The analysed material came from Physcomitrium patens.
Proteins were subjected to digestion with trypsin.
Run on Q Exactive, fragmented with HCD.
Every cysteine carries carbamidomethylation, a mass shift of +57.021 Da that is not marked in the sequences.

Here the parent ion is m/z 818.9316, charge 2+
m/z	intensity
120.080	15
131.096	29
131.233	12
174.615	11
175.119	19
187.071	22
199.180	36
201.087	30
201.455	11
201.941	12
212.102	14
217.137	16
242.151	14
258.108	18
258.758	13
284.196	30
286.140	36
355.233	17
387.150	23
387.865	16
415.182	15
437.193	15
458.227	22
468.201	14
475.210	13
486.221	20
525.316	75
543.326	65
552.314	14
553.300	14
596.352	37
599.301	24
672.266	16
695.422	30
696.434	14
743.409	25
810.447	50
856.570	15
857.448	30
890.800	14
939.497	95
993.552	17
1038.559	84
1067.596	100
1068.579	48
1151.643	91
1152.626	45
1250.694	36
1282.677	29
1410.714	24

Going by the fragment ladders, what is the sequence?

The precursor sits at m/z 818.9316 with charge 2+, so the neutral mass is 1635.849 Da.

For the y series, read from the C-terminus and start from water plus a proton (19.018):
y1 175.119: +156.101 = R
y ion 525.316: +350.197 = a stretch of undetermined residues
y ion 596.352: +71.036 = A
y ion 695.422: +99.070 = V
y ion 810.447: +115.025 = D
y ion 939.497: +129.050 = E
y ion 1038.559: +99.062 = V
y ion 1151.643: +113.084 = L/I
y ion 1250.694: +99.051 = V
Subtracting the last y ion from MH+: 386.16 = a stretch of undetermined residues

b series, N-terminal residue first, counted from a proton (1.007):
b2 201.087: +200.080 = possibly A + E (order not shown)
b3 258.108: +57.021 = G
b4 387.150: +129.042 = E
b5 486.221: +99.071 = V
b6 599.301: +113.080 = L/I

These steps get as far as (200.080 Da)GEVLVEDVA(350.197 Da)R, leaving the gaps open. I and L are not distinguished.

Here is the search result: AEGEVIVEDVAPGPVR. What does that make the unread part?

- AE: calculated 200.080, observed 200.080
- PGPV: calculated 350.195, observed 350.197
The peptide's calculated mass is 1635.847 Da.

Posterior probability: 0.99
Assignments: 175.119: y1, 187.071: int EG, 201.087: b2, 258.108: b3, 286.140: int GEV, 387.150: b4, 415.182: int EGEV, 458.227: a5, 486.221: b5, 525.316: y5, 596.352: y6, 599.301: b6, 695.422: y7, 810.447: y8, 939.497: y9, 1038.559: y10, 1151.643: y11, 1250.694: y12